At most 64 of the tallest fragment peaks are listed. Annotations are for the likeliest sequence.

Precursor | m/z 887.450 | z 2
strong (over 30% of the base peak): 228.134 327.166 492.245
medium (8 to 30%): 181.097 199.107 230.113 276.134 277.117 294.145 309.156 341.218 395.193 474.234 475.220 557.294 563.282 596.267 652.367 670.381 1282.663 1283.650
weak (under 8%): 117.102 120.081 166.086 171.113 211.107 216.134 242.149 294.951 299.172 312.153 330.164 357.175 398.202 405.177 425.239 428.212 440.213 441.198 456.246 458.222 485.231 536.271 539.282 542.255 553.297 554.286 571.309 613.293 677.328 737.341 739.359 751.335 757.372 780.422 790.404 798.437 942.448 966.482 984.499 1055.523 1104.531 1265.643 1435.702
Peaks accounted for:
120.081 → imm. F
166.086 → y1
171.113 → internal PT-CO
181.097 → internal PT-H2O
199.107 → internal PT
211.107 → b2-NH3
228.134 → b2
230.113 → internal TQ
242.149 → internal QL
276.134 → y2-H2O
277.117 → y2-NH3
294.145 → y2
299.172 → internal IQG
309.156 → internal PTQ-H2O
312.153 → internal LDT-H2O
327.166 → internal PTQ
330.164 → internal LDT
341.218 → b3
357.175 → internal QLD
395.193 → y3
398.202 → internal APTQ
428.212 → internal IQGE
456.246 → b4
458.222 → internal QLDT
474.234 → y4-H2O
475.220 → y4-NH3
492.245 → y4
539.282 → b5-H2O
557.294 → b5
563.282 → y5
652.367 → b6-H2O
670.381 → b6
677.328 → y6
780.422 → b7-H2O
790.404 → y7
798.437 → b7
966.482 → b9-H2O
984.499 → b9
1104.531 → y10
1265.643 → b12-NH3
1282.663 → b12
Shortlist:
#1 VQLDTIQGELNAPTQF: fairly confident
Mods: none; Calculated mass: 1772.8945 Da; Share of listed intensity explained: 80%; Backbone bonds with an ion: 13 of 15; Protein: Nucleoporin p54 (NUP54, Q7Z3B4); Protein positions: 412-427; Protein's organism: Homo sapiens; Observed mass: 1772.885 Da

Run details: The specimen is from Homo sapiens. Fragmentation was done with HCD.